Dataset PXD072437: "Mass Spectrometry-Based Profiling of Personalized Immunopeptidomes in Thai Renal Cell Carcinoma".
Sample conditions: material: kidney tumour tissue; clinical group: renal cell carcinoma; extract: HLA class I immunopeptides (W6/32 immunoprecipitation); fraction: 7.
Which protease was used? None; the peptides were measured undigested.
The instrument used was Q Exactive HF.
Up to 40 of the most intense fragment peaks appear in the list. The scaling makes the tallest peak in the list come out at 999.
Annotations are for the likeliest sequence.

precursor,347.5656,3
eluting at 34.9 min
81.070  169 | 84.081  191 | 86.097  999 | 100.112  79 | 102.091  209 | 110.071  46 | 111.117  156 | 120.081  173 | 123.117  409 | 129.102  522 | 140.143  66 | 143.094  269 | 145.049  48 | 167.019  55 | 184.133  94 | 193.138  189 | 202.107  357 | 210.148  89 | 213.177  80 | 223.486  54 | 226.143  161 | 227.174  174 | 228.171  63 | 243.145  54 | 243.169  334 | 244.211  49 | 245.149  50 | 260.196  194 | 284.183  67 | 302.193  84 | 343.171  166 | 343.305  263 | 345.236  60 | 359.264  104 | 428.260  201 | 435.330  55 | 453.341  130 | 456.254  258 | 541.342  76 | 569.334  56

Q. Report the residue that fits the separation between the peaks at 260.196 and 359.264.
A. The separation is 99.068, consistent with valine (V) at residue mass 99.068.

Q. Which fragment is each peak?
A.
- y2 +KL, 260.196
- y3 +V, 359.264
- b3 +REG, 343.171
- b4 +L, 456.254
- b5 +L, 569.334
- y2-NH3, 243.169
- a4, 428.260
- a5, 541.342
- K-NH3 immonium, 84.081
- L/I immonium, 86.097

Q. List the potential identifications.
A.
#1 REGLLIVKL: very strong